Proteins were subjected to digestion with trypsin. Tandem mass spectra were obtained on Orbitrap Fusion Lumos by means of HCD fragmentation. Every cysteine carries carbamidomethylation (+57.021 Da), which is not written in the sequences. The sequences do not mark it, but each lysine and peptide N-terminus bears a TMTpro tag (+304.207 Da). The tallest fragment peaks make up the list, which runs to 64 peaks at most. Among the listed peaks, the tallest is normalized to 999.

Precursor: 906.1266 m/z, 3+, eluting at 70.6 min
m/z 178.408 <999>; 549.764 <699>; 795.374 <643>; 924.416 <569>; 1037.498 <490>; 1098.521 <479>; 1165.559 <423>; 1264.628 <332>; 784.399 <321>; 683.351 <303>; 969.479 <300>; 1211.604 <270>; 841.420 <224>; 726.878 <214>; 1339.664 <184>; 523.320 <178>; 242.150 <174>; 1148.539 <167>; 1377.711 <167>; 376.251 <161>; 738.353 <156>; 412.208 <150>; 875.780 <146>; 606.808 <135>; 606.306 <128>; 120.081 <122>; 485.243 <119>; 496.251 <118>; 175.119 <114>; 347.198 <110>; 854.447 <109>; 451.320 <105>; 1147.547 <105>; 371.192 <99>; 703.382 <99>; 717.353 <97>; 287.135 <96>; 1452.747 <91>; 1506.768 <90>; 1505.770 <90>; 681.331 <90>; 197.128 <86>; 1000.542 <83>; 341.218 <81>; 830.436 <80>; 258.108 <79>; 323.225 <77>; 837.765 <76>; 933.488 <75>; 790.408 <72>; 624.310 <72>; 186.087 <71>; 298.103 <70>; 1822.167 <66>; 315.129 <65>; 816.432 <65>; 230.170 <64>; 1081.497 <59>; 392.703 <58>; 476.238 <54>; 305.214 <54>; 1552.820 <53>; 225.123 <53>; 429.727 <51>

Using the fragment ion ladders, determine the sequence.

Precursor: m/z 906.1266; charge: 3+; neutral mass: 2715.358 Da.

Starting from water plus a proton (19.018), the y series reads from the C-terminus:
y1 175.119: +156.101 = R
y? 496.251: +321.132 = a gap, left open
y? 624.310: +128.059 = perhaps Q, or A + G (order unknown)
y? 681.331: +57.021 = G
y? 738.353: +57.022 = G
y? 795.374: +57.021 = G
y? 924.416: +129.042 = E
y? 1037.498: +113.082 = L/I
y? 1165.559: +128.061 = Q
y? 1264.628: +99.069 = V
y? 1377.711: +113.083 = L/I
y? 1505.770: +128.059 = Q
Going from the last y ion to the whole peptide (MH+): 1210.60 = a gap, left open

b ions in order from the N-terminus, measured from a proton (1.007):
b1 376.251: +375.244 = A with the terminal +304.21
b2 523.320: +147.069 = F
b3 683.351: +160.031 = C(+57.02)
b4 784.399: +101.048 = T
b5 841.420: +57.021 = G
b6 969.479: +128.059 = Q
b7 1098.521: +129.042 = E
b8 1211.604: +113.083 = L/I
b9 1339.664: +128.060 = Q
b10 1452.747: +113.083 = L/I

These singly charged ions give only part of the sequence: AFCTGQELQLVQLEGGG[gap 128.059][gap 321.132]R. L = Leu or Ile.

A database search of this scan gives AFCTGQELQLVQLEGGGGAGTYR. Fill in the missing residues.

Gap 128.059 -> GA (128.059)
Gap 321.132 -> GTY (321.132)
Its calculated mass is 2715.361 Da, and the precursor gives 2715.358.

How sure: 0.99
Assignments:
m/z 795.374: y9
m/z 924.416: y10
m/z 1037.498: y11
m/z 1098.521: b7
m/z 1165.559: y12
m/z 1264.628: y13
m/z 784.399: b4
m/z 683.351: b3
m/z 969.479: b6
m/z 1211.604: b8
m/z 841.420: b5
m/z 1339.664: b9
m/z 523.320: b2
m/z 242.150: internal LQ
m/z 1148.539: y12-NH3
m/z 1377.711: y14
m/z 376.251: b1
m/z 738.353: y8
m/z 120.081: immonium F
m/z 496.251: y4
m/z 175.119: y1
m/z 1147.547: y12-H2O
m/z 371.192: internal QEL
m/z 287.135: internal TGQ
m/z 1452.747: b10
m/z 1506.768: y15 isotope
m/z 1505.770: y15
m/z 681.331: y7
m/z 341.218: internal QLV
m/z 258.108: internal QE
m/z 624.310: y6
m/z 186.087: internal GQ
m/z 315.129: internal GQE
m/z 1081.497: b7-NH3
m/z 305.214: tag ion